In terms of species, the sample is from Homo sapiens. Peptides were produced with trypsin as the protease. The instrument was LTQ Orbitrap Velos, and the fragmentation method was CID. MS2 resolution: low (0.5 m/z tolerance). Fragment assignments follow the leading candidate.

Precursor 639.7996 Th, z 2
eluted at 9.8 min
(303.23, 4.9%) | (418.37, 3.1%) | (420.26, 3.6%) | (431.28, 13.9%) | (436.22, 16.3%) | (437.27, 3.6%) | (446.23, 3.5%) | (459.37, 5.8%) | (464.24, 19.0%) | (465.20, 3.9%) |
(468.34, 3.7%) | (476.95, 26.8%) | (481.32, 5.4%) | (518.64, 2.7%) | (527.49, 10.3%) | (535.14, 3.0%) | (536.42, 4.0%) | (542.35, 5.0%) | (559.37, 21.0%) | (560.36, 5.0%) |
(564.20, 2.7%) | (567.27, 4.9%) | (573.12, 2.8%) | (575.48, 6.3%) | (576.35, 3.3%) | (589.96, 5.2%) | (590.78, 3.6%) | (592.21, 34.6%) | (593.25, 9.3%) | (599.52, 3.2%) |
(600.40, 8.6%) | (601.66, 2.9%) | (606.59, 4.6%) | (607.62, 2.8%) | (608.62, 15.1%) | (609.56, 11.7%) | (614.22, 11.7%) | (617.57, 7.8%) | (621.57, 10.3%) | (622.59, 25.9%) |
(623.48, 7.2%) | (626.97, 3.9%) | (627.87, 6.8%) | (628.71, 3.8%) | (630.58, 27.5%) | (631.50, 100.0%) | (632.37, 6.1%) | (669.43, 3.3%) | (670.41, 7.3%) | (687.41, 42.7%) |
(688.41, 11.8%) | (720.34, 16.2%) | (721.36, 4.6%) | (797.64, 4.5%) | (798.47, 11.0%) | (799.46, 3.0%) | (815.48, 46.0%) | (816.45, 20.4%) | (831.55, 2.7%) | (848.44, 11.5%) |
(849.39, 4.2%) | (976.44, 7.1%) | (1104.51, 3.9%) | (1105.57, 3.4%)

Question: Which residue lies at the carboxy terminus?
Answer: R, that is, arginine.

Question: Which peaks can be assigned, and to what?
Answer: y2 +QR 303.23 | y3 +Q 431.28 | y4 +Q 559.37 | y5 +Q 687.41 | y6 +Q 815.48 | y7(2+) +H 476.95 | y8(2+) +T 527.49 | b4 464.24 | b5 +Q 592.21 | b6 +Q 720.34 | b7 +Q 848.44 | b8 +Q 976.44 | b9 +Q 1104.51 | y4-NH3 542.35 | y5-H2O 669.43 | y5-NH3 670.41 | y6-NH3 798.47 | b4-H2O 446.23 | a4 436.22 | b4 13C 465.20 | y4 13C 560.36 | b5 13C 593.25 | y5 13C 688.41 | b6 13C 721.36 | y6-NH3 13C 799.46 | y6 13C 816.45 | b7 13C 849.39 | b9 13C 1105.57

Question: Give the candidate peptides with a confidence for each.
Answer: [Gln->pyro-Glu]-QNTHQQQQQR, probability 0.99